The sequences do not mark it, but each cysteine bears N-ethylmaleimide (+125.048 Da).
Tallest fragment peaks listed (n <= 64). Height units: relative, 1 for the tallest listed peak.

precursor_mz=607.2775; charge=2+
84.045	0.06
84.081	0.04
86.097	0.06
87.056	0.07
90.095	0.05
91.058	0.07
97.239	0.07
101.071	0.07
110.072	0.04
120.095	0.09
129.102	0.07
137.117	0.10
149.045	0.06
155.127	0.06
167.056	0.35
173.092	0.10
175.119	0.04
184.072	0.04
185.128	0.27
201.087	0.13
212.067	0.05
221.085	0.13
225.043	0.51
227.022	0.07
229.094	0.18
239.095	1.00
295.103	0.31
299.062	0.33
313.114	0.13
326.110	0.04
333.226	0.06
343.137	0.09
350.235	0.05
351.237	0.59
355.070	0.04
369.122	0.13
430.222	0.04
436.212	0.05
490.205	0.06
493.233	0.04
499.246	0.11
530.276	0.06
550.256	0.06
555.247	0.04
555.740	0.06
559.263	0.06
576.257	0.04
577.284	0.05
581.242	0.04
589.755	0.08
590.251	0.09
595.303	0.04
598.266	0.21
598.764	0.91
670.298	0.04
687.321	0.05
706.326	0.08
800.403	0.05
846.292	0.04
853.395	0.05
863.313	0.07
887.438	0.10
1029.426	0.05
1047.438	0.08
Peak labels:
ion	m/z
y1 +R[Label:13C(6)15N(4)]	185.13
y2 +R[Label:13C(6)15N(4)]	351.24
y4 +ED	595.30
y6++ +FE	436.21
y7++ +N	493.23
y8++ +N	550.26
b2 +NN	229.09
b3 +N	343.14
b4 +F	490.21
b7 +EED	863.31
b8 +R[Label:13C(6)15N(4)]	1029.43
y2-H2O	333.23
b2-NH3	212.07
b3-NH3	326.11
b7-NH3	846.29
a1	87.06
p-H2O++	598.27
p-NH3++	598.76
immonium E-H2O	84.05
Top hit: NNNFEEDR[Label:13C(6)15N(4)]R[Label:13C(6)15N(4)]
Estimated probability: 0.99
Other candidates: -
Modified residues: a heavy SILAC label on R8 and a heavy SILAC label on R9 | Calculated mass: 1212.5387 Da | Mass error: +1.5 ppm | Intensity explained: 36% | Bond coverage: 7 of 8 | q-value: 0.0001 | Organism: Drosophila melanogaster | Neutral mass: 1212.540 Da | Order taken from the database: E6-D7

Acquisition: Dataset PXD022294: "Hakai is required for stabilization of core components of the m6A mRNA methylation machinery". The material is from Drosophila melanogaster. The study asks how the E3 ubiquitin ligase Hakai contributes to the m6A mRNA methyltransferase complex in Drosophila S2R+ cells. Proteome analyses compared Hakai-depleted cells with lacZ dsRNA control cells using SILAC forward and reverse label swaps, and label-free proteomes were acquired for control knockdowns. Sample details: strain: S2R+; material: cells; silac mix: Hakai knockdown (heavy) vs lacZ control knockdown (light), forward. The digestion used trypsin. The instrument was Q Exactive Plus, and the fragmentation method was HCD.